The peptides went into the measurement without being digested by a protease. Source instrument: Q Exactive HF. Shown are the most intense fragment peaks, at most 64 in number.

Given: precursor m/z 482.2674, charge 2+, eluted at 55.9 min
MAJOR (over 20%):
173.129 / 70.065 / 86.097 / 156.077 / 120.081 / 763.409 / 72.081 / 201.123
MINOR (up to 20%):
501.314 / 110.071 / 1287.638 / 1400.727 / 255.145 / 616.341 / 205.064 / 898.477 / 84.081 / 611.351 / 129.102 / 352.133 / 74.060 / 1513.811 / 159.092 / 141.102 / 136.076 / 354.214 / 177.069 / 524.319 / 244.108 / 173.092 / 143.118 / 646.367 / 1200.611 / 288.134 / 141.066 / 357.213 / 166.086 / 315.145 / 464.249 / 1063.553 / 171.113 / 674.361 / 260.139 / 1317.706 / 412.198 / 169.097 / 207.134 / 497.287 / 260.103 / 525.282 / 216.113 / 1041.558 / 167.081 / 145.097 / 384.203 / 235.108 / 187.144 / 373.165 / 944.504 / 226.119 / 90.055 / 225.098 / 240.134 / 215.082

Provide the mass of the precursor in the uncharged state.
The calculation (m/z − 1.00728) × 2 returns 962.520 Da.

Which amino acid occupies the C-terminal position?
It is alanine (A).

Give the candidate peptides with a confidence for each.
SIFDGRVVA
Confidence in the match: fairly high, 90%

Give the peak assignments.
imm(V) 72.08 | imm(L/I) 86.10 | y1+ 90.06 | imm(F) 120.08 | y2-H2O+ 171.11 | a2+ 173.13 | b2+ 201.12 | y5+ 501.31 | y6+ 616.34 | y7+ 763.41
Probable co-eluting peptide: M(ox)GFSGIVVH, 2+, precursor 481.74. Ions: y1+ 156.08 | b2+ 205.06 | y2+ 255.15 | b3+ 352.13 | y3+ 354.21 | y5+ 524.32 | y6+ 611.35